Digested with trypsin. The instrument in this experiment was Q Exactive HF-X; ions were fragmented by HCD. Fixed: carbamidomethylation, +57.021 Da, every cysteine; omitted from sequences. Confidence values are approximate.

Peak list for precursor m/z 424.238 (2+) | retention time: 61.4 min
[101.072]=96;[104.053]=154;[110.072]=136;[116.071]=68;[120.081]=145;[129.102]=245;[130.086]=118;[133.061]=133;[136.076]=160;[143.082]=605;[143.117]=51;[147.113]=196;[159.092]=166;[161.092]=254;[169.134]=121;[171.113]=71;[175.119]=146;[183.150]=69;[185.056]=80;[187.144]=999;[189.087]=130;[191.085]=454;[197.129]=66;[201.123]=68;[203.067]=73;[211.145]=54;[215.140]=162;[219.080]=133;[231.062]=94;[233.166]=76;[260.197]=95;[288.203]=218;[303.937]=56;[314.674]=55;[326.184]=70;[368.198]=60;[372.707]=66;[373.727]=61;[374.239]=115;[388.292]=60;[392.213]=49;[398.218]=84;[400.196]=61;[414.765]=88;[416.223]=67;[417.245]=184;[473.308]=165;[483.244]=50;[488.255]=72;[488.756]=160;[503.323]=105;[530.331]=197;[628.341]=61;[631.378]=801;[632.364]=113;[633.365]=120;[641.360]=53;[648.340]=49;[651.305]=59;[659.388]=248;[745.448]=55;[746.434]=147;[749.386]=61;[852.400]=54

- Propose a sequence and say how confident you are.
  TSWVNLK (confidence 0.99)

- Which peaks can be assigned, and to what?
  a_2 = 161.092, y_5 = 659.388, y_1-H2O = 129.102, y_1 = 147.113, imm. W = 159.092, y_4 = 473.308, b_2 = 189.087, y_1-NH3 = 130.086, y_3 = 374.239, y_2 = 260.197

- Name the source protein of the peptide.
  Utrophin (Utrn, E9Q6R7), residues 2420 to 2426.

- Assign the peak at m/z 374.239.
  m/z 374.239 is identified as y_3, representing the last 3 residues (NLK), charge 1+.